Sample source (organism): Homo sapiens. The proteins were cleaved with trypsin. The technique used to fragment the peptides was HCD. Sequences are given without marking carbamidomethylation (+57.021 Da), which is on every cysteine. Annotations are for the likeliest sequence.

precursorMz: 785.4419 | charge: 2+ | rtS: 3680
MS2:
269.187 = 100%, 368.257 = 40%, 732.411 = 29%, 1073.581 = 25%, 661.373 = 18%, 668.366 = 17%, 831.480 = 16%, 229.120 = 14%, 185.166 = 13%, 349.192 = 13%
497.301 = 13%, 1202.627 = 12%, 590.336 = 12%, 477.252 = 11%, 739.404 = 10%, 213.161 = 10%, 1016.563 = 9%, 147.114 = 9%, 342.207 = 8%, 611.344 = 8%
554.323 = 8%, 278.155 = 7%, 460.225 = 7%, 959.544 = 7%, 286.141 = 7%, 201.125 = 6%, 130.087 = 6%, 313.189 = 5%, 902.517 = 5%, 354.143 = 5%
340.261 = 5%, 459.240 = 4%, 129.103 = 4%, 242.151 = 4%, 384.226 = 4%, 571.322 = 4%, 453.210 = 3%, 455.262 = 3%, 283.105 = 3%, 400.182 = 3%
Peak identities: y1 (147.114); y2 (278.155); y3 (349.192); y4 (477.252); y5 (590.336); y6 (661.373); y7 (732.411); y8 (831.480); y9 (902.517); y10 (959.544); y11 (1016.563); y12 (1073.581); y13 (1202.627); b2 (269.187); b3 (368.257); b4 (497.301); b5 (554.323); b6 (611.344); b7 (668.366); b8 (739.404); y1-H2O (129.103); y1-NH3 (130.087); y4-H2O (459.240); y4-NH3 (460.225); a3 (340.261); IV-CO internal (185.166); VE-CO internal (201.125); IV internal (213.161); VE internal (229.120); LQ internal (242.151); VEG internal (286.141); ALQ internal (313.189); AALQ internal (384.226)
Matches:
1. (ac)-IIVEGGGAVAALQAMK (0.99)
Modifications: acetylation on the N-terminus
Molecular formula: C69H120N18O21S
Calculated mass: 1568.8596 Da
Mass error: +6.1 ppm
Share of listed intensity explained: 94%
Cleavages seen: 14 of 15
Organism: Homo sapiens
Observed mass: 1568.869 Da